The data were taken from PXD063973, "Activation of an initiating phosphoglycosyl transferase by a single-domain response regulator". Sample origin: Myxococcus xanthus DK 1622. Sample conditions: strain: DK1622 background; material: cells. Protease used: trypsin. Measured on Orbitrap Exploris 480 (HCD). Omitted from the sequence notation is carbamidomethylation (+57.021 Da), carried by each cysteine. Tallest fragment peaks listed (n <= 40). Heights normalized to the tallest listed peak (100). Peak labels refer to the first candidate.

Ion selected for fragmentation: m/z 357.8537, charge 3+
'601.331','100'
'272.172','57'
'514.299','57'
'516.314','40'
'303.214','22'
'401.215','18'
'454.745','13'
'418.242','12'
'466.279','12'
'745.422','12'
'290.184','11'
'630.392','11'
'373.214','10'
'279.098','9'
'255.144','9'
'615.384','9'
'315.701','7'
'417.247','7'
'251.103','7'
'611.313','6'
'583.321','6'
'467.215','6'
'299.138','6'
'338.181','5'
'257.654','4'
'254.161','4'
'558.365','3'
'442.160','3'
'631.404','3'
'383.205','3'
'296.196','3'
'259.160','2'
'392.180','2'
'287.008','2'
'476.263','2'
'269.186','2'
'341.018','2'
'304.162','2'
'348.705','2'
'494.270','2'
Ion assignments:
259.16	y_4 2+
299.14	a_2
303.21	y_2
315.70	y_5 2+
373.21	y_6 2+
392.18	int(YDL)
401.22	y_3-NH3
418.24	y_3
442.16	b_3
454.75	y_7 2+
630.39	y_5
745.42	y_6
Best hit: YYDLVDKR - 99%
Precursor error: -0.4 ppm
Matched intensity: 24%
Bonds covered: 6 of 7
Protein: 4-hydroxyphenylpyruvate dioxygenase (hppD, Q1D8M0)
Location: 270-277
Measured neutral mass: 1070.539 Da
Termini: one end was not made by the enzyme